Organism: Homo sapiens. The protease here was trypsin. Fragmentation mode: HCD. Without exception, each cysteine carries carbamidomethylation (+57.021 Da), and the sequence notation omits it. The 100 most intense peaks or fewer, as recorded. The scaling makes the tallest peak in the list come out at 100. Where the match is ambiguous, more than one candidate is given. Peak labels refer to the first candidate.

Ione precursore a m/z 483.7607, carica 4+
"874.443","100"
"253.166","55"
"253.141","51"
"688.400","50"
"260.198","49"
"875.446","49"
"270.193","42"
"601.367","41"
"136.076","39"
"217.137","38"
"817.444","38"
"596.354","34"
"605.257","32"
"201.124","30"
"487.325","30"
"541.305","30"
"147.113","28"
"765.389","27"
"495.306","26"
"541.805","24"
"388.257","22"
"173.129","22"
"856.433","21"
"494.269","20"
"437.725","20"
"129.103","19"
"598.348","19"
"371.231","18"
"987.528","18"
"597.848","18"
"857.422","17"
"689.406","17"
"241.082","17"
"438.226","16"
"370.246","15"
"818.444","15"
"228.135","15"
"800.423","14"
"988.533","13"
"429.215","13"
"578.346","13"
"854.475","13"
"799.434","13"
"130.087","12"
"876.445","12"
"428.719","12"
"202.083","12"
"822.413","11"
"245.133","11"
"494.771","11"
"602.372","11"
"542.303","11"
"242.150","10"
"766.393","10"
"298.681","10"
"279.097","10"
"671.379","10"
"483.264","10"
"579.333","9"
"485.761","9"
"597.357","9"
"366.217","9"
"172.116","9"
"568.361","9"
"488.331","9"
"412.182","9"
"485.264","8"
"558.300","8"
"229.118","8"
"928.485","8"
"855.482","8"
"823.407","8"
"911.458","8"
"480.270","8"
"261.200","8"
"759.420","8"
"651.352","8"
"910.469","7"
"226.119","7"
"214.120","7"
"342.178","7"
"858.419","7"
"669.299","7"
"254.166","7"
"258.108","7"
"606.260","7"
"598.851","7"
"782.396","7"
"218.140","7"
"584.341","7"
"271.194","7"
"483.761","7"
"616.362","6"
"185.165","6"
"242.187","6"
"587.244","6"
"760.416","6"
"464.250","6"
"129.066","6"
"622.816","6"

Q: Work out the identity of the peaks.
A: 147.11 = y1, 260.20 = y2, 388.26 = y3, 487.33 = y4, 601.37 = y5, 688.40 = y6, 817.44 = y7, 270.19 = b2, 495.31 = b4, 596.35 = b5, 298.68 = b5++, 759.42 = b6, 874.44 = b7, 437.73 = b7++, 987.53 = b8, 494.27 = b8++, 558.30 = b9++, 622.82 = b10++, 129.10 = y1-H2O, 130.09 = y1-NH3, 242.19 = y2-H2O, 370.25 = y3-H2O, 371.23 = y3-NH3, 584.34 = y5-NH3, 671.38 = y6-NH3, 799.43 = y7-H2O, 800.42 = y7-NH3, 928.49 = y8-NH3, 464.25 = y8-H2O++, 253.17 = b2-NH3, 578.35 = b5-H2O, 579.33 = b5-NH3, 856.43 = b7-H2O, 857.42 = b7-NH3, 428.72 = b7-H2O++, 429.22 = b7-NH3++, 568.36 = a5, 483.76 = precursor++++, 201.12 = int(DL-CO), 202.08 = int(SN), 214.12 = int(NV), 226.12 = int(PQ), 228.14 = int(VQ), 229.12 = int(DL), 242.15 = int(LQ), 258.11 = int(QE), 279.10 = int(YD), 342.18 = int(NVQ), 605.26 = int(PQTYD), 136.08 = immonium Y, 261.20 = y2 isotope, 271.19 = b2 isotope, 438.23 = b7++ isotope, 488.33 = y4 isotope, 494.77 = b8++ isotope, 597.36 = b5 isotope, 602.37 = y5 isotope, 606.26 = int(PQTYD) isotope, 689.41 = y6 isotope, 818.44 = y7 isotope, 858.42 = b7-NH3 isotope, 875.45 = b7 isotope, 876.45 = b7 2nd isotope, 988.53 = b8 isotope

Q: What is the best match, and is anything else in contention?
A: LRPQTYDLQESNVQLK
Reliability: 99%
Other possibilities: none in contention

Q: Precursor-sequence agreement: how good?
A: Expected m/z 483.7601; deviation +1.3 ppm.

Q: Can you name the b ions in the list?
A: b2, b4, b5, b6, b7, b8, b9 and b10.

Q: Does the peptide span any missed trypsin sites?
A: Zero.

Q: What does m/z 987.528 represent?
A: The ion b8 accounts for m/z 987.528: the first 8 residues (LRPQTYDL), charge 1+.